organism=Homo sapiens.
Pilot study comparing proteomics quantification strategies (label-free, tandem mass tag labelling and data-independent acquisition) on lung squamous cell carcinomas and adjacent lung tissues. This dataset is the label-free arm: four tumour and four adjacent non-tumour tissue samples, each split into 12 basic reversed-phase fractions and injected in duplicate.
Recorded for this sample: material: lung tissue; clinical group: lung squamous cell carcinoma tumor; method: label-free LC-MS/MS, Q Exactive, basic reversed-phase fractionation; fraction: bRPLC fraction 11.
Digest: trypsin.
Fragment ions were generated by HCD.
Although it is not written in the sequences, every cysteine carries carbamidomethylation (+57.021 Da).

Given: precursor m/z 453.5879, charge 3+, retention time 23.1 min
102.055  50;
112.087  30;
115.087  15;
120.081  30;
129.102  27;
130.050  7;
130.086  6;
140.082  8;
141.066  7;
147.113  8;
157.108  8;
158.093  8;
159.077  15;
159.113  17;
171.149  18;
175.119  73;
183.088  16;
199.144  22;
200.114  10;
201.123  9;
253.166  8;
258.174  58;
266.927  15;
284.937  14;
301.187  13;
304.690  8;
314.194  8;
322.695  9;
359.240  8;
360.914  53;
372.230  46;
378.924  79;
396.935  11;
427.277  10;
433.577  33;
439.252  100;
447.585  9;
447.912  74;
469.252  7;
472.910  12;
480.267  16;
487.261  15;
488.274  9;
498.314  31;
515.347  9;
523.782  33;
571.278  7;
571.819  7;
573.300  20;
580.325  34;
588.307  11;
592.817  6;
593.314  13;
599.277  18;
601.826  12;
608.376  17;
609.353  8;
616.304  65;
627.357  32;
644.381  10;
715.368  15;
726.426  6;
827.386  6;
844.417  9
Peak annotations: 175.119 is y1 +R, 258.174 is y4²⁺ +ALR, 644.381 is y5 +E, 322.695 is y5²⁺, 372.230 is y6²⁺ +V, 480.267 is y8²⁺ +SE, 523.782 is y9²⁺ +S, 580.325 is y10²⁺ +L, 200.114 is b1 +[Carbamyl]-R, 487.261 is b4 +LSS, 616.304 is b5 +E, 715.368 is b6 +V, 844.417 is b7 +E, 592.817 is b10²⁺ +ALR, 157.108 is y1-H2O, 158.093 is y1-NH3, 314.194 is y2-NH3, 427.277 is y3-NH3, 498.314 is y4-NH3, 627.357 is y5-NH3, 726.426 is y6-NH3, 469.252 is b4-H2O, 599.277 is b5-NH3, 827.386 is b7-NH3, 588.307 is a5, 447.585 is prec-H2O³⁺, 447.912 is prec-NH3³⁺, 201.123 is int LS, 102.055 is imm(E), 112.087 is imm(R-NH3)
Matches:
  [Carbamyl]-RLSSEVEALRR	very strong, 99%
Modifications: carbamylation on the N-terminus; Chemical formula: C55H99N21O19; Calculated mass: 1357.7426 Da; Error: -0.5 ppm; Bonds covered: 8 of 10; Protein match: Desmoplakin (DSP, P15924); Species: Homo sapiens